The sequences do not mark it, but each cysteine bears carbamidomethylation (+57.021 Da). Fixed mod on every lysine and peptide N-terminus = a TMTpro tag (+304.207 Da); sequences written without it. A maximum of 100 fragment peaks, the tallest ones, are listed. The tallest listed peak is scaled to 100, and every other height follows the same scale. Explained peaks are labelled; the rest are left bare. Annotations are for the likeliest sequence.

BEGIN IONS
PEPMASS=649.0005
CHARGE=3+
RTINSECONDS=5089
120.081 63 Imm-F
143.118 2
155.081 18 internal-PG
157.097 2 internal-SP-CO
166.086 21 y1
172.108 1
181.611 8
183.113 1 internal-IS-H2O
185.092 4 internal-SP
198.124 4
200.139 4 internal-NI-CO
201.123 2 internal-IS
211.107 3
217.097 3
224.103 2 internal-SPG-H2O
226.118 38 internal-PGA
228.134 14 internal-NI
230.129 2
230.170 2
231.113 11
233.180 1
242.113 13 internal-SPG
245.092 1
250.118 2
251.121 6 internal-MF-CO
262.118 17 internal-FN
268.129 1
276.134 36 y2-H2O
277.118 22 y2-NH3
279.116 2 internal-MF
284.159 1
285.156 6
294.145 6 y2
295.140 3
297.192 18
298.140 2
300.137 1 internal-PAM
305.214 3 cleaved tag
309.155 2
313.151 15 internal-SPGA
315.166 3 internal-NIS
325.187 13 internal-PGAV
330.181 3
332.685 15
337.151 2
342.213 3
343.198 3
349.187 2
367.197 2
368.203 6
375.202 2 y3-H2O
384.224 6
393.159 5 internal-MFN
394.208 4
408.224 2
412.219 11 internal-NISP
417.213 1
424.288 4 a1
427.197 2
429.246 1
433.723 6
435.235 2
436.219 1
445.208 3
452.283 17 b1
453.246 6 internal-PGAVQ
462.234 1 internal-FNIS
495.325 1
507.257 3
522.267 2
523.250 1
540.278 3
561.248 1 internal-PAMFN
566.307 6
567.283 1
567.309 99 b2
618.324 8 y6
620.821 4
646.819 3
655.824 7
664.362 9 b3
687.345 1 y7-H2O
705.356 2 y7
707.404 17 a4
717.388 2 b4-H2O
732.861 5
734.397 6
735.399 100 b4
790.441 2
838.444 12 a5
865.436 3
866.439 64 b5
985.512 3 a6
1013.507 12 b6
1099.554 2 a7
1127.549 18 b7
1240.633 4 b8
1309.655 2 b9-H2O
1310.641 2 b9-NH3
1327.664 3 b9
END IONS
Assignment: FDPAMFNISPGAVQF
Confidence in the match: 99%
Modified residues: only the fixed ones
Molecular formula: C85[13C]7H134N18[15N]2O24S
Mass error: +1.1 ppm
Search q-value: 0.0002
From protein: NudC domain-containing protein 3 (NUDCD3, Q8IVD9)
Protein's organism: Homo sapiens
Measured neutral mass: 1943.980 Da
Stretches of unproven order: P10-V13

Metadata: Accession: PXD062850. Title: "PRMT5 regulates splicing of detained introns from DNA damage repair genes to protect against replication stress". The sample comes from Homo sapiens. The digestion used trypsin. Run on Orbitrap Eclipse, fragmented with HCD.